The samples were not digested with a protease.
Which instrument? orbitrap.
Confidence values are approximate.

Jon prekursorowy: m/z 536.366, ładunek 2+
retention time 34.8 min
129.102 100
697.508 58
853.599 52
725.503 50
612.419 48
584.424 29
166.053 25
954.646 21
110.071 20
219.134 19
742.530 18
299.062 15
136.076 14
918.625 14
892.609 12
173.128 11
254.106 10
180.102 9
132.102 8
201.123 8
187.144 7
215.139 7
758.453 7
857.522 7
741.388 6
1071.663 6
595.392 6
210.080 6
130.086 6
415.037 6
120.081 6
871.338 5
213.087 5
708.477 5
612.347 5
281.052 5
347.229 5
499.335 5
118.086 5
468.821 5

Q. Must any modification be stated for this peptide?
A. No modifications to list.

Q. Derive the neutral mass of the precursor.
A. By the relation M = (m/z − 1.00728) × 2, M is 1070.717 Da.

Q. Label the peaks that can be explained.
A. {"y1 +V": 118.086, "y2 +T": 219.134, "y3 +K": 347.229, "b4": 499.335, "b5 +L": 612.419, "b6 +I": 725.503, "b7 +K": 853.599, "b8 +T": 954.646, "y2-H2O": 201.123, "b5-NH3": 595.392, "b6-NH3": 708.477, "b8-H2O++": 468.821, "a5": 584.424, "a6": 697.508}

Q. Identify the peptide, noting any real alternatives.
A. KRTLLIKTV (firm, 99%)

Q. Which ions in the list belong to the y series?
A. y1, y2 and y3.

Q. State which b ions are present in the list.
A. b4, b5, b6, b7 and b8.

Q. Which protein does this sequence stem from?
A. Vimentin (VIM, P08670), residues 439 to 447.

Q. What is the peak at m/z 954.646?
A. Ion b8 is the peak at m/z 954.646: the first 8 residues (KRTLLIKT), charge 1+.